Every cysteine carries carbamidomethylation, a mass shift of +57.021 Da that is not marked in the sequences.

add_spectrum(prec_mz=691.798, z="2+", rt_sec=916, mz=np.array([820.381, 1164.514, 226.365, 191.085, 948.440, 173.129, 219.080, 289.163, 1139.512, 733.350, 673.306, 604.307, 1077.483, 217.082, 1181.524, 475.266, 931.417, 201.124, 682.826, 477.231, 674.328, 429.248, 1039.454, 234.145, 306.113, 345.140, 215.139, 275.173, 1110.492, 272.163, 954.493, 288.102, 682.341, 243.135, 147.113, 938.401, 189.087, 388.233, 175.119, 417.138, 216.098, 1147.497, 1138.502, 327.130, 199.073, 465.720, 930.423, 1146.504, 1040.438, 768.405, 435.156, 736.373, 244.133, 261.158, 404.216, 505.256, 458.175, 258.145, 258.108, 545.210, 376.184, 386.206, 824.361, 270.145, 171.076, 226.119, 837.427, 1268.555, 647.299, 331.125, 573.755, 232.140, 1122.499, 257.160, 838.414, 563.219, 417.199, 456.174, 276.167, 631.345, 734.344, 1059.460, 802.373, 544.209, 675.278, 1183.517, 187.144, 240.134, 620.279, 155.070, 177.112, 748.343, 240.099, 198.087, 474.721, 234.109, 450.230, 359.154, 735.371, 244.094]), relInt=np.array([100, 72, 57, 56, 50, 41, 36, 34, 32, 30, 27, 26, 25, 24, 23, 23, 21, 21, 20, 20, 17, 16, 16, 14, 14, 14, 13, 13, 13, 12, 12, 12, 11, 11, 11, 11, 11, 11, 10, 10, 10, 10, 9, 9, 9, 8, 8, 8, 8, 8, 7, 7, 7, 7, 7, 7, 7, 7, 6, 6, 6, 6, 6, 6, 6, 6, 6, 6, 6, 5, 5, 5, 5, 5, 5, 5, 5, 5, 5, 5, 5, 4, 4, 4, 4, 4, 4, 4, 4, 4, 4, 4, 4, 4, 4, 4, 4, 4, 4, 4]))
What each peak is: {"175.12": "y1", "232.14": "y2", "289.16": "y3", "388.23": "y4", "475.27": "y5", "604.31": "y6", "733.35": "y7", "820.38": "y8", "948.44": "y9", "474.72": "y9(2+)", "1077.48": "y10", "1164.51": "y11", "219.08": "b2", "306.11": "b3", "435.16": "b4", "563.22": "b5", "802.37": "y8-H2O", "930.42": "y9-H2O", "931.42": "y9-NH3", "465.72": "y9-H2O(2+)", "1146.50": "y11-H2O", "1147.50": "y11-NH3", "573.76": "y11-H2O(2+)", "288.10": "b3-H2O", "191.09": "a2", "189.09": "int. SE-CO", "198.09": "int. QS-H2O", "199.07": "int. SE-H2O", "216.10": "int. QS", "217.08": "int. SE", "240.10": "int. EQ-H2O", "258.11": "int. EQ", "327.13": "int. SEQ-H2O", "345.14": "int. SEQ"}
Peptide candidates:
#1 SMSEQSEESVGGR	99%
Calculated mass: 1381.5780 Da
Share of listed intensity explained: 51%
Protein's organism: Homo sapiens
Order not shown by the fragments: S1-M2

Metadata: The specimen is from Homo sapiens. Sample conditions: strain: MCF7; material: cells; extract: pan-14-3-3 immunoprecipitation. The protein sample was treated with trypsin for digestion. Mass spectrometer: Orbitrap Exploris 480. Fragmentation method: HCD.